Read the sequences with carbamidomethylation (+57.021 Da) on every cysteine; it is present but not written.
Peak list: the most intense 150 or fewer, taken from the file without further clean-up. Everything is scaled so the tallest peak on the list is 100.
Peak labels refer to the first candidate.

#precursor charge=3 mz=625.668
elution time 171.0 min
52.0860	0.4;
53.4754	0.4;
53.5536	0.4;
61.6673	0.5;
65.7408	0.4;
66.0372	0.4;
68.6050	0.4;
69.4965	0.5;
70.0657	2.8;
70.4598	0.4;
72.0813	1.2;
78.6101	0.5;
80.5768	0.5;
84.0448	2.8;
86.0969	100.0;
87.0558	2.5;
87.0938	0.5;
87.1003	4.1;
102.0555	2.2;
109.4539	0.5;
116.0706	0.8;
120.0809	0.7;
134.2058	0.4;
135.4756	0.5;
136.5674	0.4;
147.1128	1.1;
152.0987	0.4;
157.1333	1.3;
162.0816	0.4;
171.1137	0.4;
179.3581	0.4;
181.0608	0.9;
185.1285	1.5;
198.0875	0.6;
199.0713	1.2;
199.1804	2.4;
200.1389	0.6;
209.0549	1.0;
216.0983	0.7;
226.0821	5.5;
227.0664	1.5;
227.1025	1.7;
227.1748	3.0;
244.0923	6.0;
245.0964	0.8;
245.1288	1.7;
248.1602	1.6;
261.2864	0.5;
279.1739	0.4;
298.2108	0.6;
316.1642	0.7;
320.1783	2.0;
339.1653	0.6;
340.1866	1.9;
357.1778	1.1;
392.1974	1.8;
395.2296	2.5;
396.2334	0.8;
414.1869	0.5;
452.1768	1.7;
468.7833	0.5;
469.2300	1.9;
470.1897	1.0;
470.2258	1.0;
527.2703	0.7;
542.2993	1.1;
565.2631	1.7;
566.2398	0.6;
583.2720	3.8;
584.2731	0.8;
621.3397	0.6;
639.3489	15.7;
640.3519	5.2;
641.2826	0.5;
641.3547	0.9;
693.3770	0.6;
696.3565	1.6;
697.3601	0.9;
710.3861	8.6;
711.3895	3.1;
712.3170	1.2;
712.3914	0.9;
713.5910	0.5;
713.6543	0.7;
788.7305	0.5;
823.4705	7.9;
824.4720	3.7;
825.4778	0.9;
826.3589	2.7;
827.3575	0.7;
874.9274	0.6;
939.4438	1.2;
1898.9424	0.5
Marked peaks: 147.1128 [y1], 248.1602 [y2], 395.2296 [y3], 542.2993 [y4], 639.3489 [y5], 320.1783 [y5++], 710.3861 [y6], 823.4705 [y7], 468.7833 [y8++], 244.0923 [b2], 470.1897 [b4], 583.2720 [b5], 712.3170 [b6], 826.3589 [b7], 939.4438 [b8], 116.0706 [y2-NH3++], 621.3397 [y5-H2O], 226.0821 [b2-H2O], 227.0664 [b2-NH3], 452.1768 [b4-H2O], 565.2631 [b5-H2O], 566.2398 [b5-NH3], 102.0555 [a1], 216.0983 [a2], 157.1333 [internal LA-CO], 185.1285 [internal LA], 199.1804 [internal LL-CO], 227.1025 [internal PE], 227.1748 [internal LL], 245.1288 [internal PF], 298.2108 [internal LLA], 316.1642 [internal APF], 339.1653 [internal LEN-H2O], 340.1866 [internal PEL], 357.1778 [internal LEN], 392.1974 [internal PFF], 469.2300 [internal PELE], 696.3565 [internal PELENL], 70.0657 [imm(P)], 84.0448 [imm(E-H2O)], 86.0969 [imm(L/I)], 87.0558 [imm(N)], 120.0809 [imm(F)], 87.1003 [imm(L/I) isotope], 245.0964 [b2 isotope], 396.2334 [y3 isotope], 584.2731 [b5 isotope], 640.3519 [y5 isotope], 641.3547 [y5 2nd isotope], 697.3601 [internal PELENL isotope], 711.3895 [y6 isotope], 712.3914 [y6 2nd isotope], 824.4720 [y7 isotope], 825.4778 [y7 2nd isotope], 827.3575 [b7 isotope]
Matches:
1) ENPELENLLLAPFFTK, probability 0.99
Modifications: none | Elemental formula: C88H135N19O26 | Calculated monoisotopic mass: 1873.9826 Da | Bond coverage: 13 of 15 | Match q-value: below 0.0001 | From protein: 6-phosphogluconate dehydrogenase, decarboxylating (CNAG_07561, J9VI11) | Protein's organism: Cryptococcus neoformans | Residues whose order the peaks leave open: E1-N2, P3-E4

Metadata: Organism of origin: Cryptococcus neoformans VNI. The sample: strain: clinical isolate 2807 (VNI); material: cytoplasmic protein extract of yeast cells; medium: minimal medium. The proteins underwent trypsin digestion. Recorded on Q Exactive HF.